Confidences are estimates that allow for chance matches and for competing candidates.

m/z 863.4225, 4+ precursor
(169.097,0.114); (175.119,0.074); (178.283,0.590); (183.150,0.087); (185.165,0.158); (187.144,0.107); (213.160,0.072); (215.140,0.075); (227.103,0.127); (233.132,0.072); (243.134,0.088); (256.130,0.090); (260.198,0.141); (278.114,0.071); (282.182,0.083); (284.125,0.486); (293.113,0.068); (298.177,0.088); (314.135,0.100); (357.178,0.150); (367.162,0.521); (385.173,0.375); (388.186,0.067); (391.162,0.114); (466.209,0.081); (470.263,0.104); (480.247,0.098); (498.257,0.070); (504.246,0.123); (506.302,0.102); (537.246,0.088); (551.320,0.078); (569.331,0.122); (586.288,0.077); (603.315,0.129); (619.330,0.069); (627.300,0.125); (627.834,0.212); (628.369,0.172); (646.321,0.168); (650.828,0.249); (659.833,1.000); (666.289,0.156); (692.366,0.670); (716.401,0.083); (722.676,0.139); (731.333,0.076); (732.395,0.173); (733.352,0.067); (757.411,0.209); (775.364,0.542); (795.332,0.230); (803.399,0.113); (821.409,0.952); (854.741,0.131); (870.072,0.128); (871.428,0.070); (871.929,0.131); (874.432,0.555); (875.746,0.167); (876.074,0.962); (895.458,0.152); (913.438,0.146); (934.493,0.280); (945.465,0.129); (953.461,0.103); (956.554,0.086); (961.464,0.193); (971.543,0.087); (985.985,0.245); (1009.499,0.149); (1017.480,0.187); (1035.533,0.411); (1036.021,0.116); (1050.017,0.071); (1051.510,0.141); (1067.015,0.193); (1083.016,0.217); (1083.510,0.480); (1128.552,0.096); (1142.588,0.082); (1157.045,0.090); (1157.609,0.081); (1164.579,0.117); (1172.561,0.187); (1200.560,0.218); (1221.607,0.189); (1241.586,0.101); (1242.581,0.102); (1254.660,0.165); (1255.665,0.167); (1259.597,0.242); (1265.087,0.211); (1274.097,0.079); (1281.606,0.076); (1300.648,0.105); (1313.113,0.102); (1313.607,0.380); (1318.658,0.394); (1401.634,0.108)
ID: APISSLYYNYSPGKAEYEVPGETIEGEM(+15.99)VLK - very high
Mods: oxidation on M28; Elemental formula: C156H236N34O52S; Intensity explained: 49%; Bonds covered: 19 of 30; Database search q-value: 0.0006
Fragment assignments: {"y2": 260.20, "y4": 506.30, "y6": 692.37, "y7": 821.41, "y8": 934.49, "y9": 1035.53, "y10": 1164.58, "y11": 1221.61, "y12": 1318.66, "y12^2": 659.83, "y25^3": 961.46, "b2": 169.10, "b3": 282.18, "b6": 569.33, "b7": 732.40, "b8": 895.46, "b9": 1009.50, "b10": 1172.56, "b11": 1259.60, "b16^2": 871.43, "b18^2": 1017.48, "b19^2": 1067.02, "y6-CH4SO": 628.37, "y7-CH4SO": 757.41, "y7-H2O": 803.40, "y9-CH4SO": 971.54, "y11-CH4SO": 1157.61, "y12-CH4SO": 1254.66, "y12-H2O": 1300.65, "y12-CH4SO^2": 627.83, "y12-H2O^2": 650.83, "b6-H2O": 551.32, "b11-H2O": 1241.59, "b11-NH3": 1242.58, "int PGE": 284.13, "int PIS": 298.18, "int PGET": 385.17, "int PGETI": 498.26, "int PGETIE": 627.30, "int PGKAEY": 646.32, "b16^2 M+1": 871.93, "y12-CH4SO M+1": 1255.67}

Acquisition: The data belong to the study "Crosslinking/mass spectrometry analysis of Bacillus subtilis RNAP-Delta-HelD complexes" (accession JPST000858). Conditions of this sample: organism: Bacillus subtilis; material: purified RNA polymerase complex; genotype: RNAP from helD and rpoE (delta) deletion strain; treatment: delta and HelD added; extract: SEC-enriched crosslinked peptides; fraction: SEC fraction 5. Protease for the digest: trypsin. Instrument for these spectra: Orbitrap Fusion Lumos.